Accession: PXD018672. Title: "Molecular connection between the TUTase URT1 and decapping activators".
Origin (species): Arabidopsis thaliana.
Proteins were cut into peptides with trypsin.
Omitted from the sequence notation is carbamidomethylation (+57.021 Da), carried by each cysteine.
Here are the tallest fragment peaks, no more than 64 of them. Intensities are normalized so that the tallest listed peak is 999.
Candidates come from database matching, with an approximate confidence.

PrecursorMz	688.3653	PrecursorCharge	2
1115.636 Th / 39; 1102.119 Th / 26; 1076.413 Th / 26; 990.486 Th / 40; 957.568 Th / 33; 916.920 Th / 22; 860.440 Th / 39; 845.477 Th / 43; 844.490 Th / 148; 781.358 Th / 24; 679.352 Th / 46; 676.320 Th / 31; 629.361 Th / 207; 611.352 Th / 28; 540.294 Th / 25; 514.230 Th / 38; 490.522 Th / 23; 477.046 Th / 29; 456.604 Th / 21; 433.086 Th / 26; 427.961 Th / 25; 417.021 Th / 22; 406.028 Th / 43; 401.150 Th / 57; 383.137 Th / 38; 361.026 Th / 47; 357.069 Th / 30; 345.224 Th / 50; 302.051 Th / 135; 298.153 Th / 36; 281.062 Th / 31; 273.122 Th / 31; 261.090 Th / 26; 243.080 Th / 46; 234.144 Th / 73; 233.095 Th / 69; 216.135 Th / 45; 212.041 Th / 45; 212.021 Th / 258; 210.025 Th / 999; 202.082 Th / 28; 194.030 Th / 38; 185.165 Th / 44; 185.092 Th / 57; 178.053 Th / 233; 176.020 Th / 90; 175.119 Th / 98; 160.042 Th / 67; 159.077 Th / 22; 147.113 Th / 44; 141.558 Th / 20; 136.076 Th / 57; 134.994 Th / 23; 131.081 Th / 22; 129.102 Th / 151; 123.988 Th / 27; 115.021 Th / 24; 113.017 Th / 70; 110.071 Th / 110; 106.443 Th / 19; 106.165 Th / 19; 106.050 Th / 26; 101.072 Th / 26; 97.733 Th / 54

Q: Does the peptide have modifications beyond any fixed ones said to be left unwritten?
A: No modifications to list.

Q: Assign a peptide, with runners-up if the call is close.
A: EMGTLSKPGLQSK [near certain, 99%]

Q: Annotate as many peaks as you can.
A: 147.113 = y1, 234.144 = y2, 629.361 = y6, 844.490 = y8, 957.568 = y9, 1115.636 = y11, 261.090 = b2, 129.102 = y1-H2O, 216.135 = y2-H2O, 611.352 = y6-H2O, 243.080 = b2-H2O, 401.150 = b4-H2O, 514.230 = b5-H2O, 233.095 = a2, 679.352 = p-H2O++, 101.072 = immonium Q